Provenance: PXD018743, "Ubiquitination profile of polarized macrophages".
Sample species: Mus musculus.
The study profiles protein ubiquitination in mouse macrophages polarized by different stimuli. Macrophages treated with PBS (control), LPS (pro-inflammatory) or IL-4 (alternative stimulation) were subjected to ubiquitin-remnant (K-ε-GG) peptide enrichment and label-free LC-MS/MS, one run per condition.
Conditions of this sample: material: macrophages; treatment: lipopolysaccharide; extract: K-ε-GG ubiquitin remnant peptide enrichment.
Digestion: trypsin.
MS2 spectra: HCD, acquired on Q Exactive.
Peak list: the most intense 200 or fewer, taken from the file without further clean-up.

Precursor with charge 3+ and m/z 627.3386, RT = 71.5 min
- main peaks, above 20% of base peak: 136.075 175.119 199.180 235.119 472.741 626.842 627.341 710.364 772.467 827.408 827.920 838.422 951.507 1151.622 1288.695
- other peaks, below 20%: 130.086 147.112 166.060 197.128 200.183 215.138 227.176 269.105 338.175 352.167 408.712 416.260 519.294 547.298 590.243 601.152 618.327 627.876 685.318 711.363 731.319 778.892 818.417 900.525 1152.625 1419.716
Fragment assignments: 199.180 [a2], 710.364 [y5], 235.119 [internal PH], 838.422 [y6], 951.507 [y7], 175.119 [y1], 627.341 [precursor(3+)], 136.075 [Y immonium], 1151.622 [y9], 1419.716 [y11], 1152.625 [y9 13C], 818.417 [y13-H2O(2+)], 547.298 [y4], 227.176 [b2], 269.105 [internal HM], 778.892 [y12(2+)], 711.363 [y5 13C], 416.260 [y3], 408.712 [b7(2+)], 200.183 [a2 13C]
Best match: LIPHMHSIIQYMLQR
Reliability: secure
Other candidates: none
Modifications: none
Molecular formula: C85H138N24O20S2
Precursor error: -1.1 ppm
Bond coverage: 11 of 14
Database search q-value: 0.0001
Protein match: Transportin-2 (Tnpo2, Q99LG2)
Position in protein: 248-262
Taxon: Mus musculus
Order taken from the database: M5-H6, L13-Q14